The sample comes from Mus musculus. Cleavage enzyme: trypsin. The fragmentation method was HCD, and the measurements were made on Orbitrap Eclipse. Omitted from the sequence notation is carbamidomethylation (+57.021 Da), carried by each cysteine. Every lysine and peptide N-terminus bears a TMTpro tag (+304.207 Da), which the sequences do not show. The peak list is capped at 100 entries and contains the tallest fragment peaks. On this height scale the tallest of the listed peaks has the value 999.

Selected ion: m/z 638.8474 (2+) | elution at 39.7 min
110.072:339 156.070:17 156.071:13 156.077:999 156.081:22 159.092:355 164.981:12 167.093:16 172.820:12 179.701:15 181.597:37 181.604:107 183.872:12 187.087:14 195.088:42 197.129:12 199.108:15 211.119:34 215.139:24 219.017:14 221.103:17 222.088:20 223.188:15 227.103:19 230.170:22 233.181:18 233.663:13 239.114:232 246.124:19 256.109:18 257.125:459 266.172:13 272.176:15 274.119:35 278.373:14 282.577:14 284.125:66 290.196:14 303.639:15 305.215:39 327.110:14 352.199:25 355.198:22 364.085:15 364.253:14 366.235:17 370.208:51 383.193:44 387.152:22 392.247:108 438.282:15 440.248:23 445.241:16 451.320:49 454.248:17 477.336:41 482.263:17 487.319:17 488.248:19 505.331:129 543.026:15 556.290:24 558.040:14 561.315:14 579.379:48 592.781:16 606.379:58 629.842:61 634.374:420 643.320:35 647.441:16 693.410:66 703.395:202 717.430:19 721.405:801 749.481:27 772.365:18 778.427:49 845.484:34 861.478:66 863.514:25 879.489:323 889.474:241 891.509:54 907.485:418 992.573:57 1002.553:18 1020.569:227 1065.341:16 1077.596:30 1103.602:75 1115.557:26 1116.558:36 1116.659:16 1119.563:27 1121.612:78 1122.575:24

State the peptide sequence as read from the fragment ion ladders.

Precursor neutral mass is 1275.680 Da (m/z 638.8474, charge state 2+).

The y-ion series, read from the C-terminus, with a start of 19.018 (water plus a proton):
y1 156.077: +137.059 = H
y2 257.125: +101.048 = T
y3 370.208: +113.083 = L/I
y4 556.290: +186.082 = W
y5 643.320: +87.030 = S
y6 772.365: +129.045 = E
Last y ion to whole peptide (MH+): 504.32 = possibly L/I + S, or T + V, after taking off the terminal +304.21

b ions: N-terminus first, starting mass one proton (1.007):
b1 392.247: +391.240 = S with the terminal +304.21
b2 505.331: +113.084 = L/I
b3 634.374: +129.043 = E
b4 721.405: +87.031 = S
b5 907.485: +186.080 = W
b6 1020.569: +113.084 = L/I
b7 1121.612: +101.043 = T
Last b ion to whole peptide (MH+, less water): 137.06 = H

For the matched peptide, SLESWLTH, the calculated mass is 1275.678 Da. The masses do not tell L from I, so that choice is not read from the ladders.

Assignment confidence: high
Ions assigned: 110.072 imm H, 156.077 y1, 159.092 imm W, 197.129 internal LT-H2O, 215.139 internal LT, 239.114 y2-H2O, 246.124 internal SW-CO, 256.109 internal SW-H2O, 257.125 y2, 274.119 internal SW, 305.215 intact tag, 352.199 y3-H2O, 364.253 a1, 370.208 y3, 392.247 b1, 477.336 a2, 487.319 b2-H2O, 488.248 internal SWLT, 505.331 b2, 556.290 y4, 606.379 a3, 629.842 p-H2O(2+), 634.374 b3, 643.320 y5, 693.410 a4, 703.395 b4-H2O, 721.405 b4, 772.365 y6, 879.489 a5, 889.474 b5-H2O, 907.485 b5, 992.573 a6, 1002.553 b6-H2O, 1020.569 b6, 1103.602 b7-H2O, 1121.612 b7